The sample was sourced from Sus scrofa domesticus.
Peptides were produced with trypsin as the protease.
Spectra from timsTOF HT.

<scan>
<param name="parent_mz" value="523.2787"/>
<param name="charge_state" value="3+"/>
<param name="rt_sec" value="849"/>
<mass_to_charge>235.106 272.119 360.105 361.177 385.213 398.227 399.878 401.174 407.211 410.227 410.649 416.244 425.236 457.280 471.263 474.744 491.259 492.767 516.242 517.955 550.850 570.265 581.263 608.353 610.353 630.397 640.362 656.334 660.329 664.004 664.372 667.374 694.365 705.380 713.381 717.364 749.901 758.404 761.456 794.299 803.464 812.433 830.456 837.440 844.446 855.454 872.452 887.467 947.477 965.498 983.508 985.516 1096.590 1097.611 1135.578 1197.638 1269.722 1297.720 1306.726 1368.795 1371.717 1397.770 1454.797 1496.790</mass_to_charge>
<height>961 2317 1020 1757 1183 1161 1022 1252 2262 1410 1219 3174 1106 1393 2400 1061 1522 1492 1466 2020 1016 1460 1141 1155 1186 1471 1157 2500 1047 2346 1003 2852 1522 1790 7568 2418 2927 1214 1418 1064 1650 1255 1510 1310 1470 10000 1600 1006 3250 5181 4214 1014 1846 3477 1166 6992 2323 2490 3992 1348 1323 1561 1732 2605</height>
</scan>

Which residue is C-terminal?
The residue is lysine (K).

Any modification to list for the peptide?
Nope.

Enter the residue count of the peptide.
Length: 15 residues.

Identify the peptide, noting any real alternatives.
AAEVTIQSTGTFSKK
Reliability: 99%

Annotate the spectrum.
- 272.119: b3
- 610.353: y5
- 667.374: y6
- 713.381: b7
- 837.440: y8-18
- 855.454: y8
- 965.498: y9-18
- 983.508: y9
- 1096.590: y10
- 1197.638: y11
- 1496.790: y14

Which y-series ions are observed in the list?
y5, y6, y8, y9, y10, y11 and y14.

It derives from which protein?
Alpha-2-macroglobulin (A2M, A0A8D1JCS4), residues 1328 to 1342; the same sequence is also encoded elsewhere (other genes: 7).